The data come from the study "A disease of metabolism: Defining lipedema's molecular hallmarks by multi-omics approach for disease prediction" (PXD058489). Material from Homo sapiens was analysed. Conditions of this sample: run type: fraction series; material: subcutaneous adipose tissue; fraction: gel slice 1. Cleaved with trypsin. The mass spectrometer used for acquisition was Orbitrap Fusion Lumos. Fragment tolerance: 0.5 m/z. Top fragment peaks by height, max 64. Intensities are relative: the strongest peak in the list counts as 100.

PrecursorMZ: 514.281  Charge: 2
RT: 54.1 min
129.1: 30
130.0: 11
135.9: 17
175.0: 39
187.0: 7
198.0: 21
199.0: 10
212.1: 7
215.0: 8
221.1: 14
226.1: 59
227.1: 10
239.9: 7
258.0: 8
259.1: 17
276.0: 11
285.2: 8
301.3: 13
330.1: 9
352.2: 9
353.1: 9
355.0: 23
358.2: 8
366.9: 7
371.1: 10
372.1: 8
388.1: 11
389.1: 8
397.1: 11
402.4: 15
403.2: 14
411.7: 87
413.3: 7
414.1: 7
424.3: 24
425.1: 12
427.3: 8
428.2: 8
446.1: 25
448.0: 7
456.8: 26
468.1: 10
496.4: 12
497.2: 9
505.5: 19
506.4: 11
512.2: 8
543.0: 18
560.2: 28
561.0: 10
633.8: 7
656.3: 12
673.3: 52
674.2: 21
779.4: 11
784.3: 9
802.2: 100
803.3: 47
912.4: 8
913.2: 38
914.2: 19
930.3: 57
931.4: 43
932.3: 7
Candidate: QPQNGDLKK
Reliability: 60%
Competing matches: PQQNGDLKK, 30%
The peaks leave doubt about the order of one residue pair.
Precursor neutral mass: 1026.547 Da
Fragment annotation (first sequence): a2 at 198.0 | b2 at 226.1 | y2-NH3 at 258.0 | y3-NH3 at 371.1 | y3 at 388.1 | b4 at 468.1 | y5 at 560.2 | y5 isotope at 561.0 | y6-H2O at 656.3 | y7-H2O at 784.3 | y7 at 802.2 | y7 isotope at 803.3